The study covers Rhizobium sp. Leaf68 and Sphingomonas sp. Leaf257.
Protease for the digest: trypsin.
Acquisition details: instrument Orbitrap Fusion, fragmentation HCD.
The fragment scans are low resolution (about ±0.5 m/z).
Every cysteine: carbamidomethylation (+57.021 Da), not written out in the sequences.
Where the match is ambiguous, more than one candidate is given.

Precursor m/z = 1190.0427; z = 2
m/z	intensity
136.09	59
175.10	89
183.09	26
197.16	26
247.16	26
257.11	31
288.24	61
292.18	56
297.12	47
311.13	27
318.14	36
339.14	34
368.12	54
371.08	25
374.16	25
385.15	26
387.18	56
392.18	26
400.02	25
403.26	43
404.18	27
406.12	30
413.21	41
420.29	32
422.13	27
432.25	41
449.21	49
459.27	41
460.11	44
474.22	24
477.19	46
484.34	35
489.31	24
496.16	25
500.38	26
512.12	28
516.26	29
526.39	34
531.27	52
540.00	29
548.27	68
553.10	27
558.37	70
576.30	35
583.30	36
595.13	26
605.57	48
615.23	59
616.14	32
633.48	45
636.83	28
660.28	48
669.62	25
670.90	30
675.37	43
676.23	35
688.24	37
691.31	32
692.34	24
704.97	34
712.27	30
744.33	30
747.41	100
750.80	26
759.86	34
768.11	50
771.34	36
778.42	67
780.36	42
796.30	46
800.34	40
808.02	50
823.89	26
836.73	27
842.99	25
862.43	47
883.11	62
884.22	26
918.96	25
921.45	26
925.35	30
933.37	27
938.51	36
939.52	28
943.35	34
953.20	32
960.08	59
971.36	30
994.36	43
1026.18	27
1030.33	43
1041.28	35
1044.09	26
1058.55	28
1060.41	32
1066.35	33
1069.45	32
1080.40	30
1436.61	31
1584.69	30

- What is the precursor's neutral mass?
  2378.071 Da, i.e. (m/z − 1.00728) × 2.

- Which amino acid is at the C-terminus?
  Arginine [R].

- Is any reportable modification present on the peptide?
  No, none.

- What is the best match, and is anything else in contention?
  GAYAGGVGYFSPDGSMDSCIVLR
Certainty: very high

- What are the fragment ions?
  immonium Y: 136.09
y1: 175.10
y2: 288.24
b3: 292.18
y3: 387.18
a5: 392.18
b5: 420.29
a6: 449.21
b6: 477.19
y4: 500.38
a7: 548.27
b7: 576.30
b8-H2O: 615.23
y5: 660.28
y12 2+: 675.37
y6: 747.41
b9: 796.30
y7: 862.43
b10: 943.35
y9: 1080.40
y13: 1436.61